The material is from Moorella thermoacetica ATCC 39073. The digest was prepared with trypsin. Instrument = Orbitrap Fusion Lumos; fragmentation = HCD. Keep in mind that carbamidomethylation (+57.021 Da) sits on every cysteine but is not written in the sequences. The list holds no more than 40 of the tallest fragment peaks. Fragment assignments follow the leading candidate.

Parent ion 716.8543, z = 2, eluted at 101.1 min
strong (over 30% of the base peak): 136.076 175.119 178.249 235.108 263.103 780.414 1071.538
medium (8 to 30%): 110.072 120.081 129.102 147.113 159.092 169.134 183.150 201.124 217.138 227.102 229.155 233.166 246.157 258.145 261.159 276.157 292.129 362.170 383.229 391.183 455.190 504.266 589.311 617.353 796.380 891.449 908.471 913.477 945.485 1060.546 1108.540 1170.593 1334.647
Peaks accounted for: {"147.113": "y1", "276.157": "y2", "391.183": "y3", "504.266": "y4", "617.353": "y5", "780.414": "y6", "908.471": "y7", "1071.538": "y8", "1170.593": "y9", "263.103": "b2", "362.170": "b3", "129.102": "y1-H2O", "258.145": "y2-H2O", "891.449": "y7-NH3", "235.108": "a2", "292.129": "int. YQ", "120.081": "immonium F", "136.076": "immonium Y"}
Proposed peptides:
1. DFVYQYILDEK, high, 99%
PTMs: none
Calculated mass: 1431.6922 Da
Mass error: +1.3 ppm
Bond coverage: 9 of 10
Residues whose order the peaks leave open: D1-F2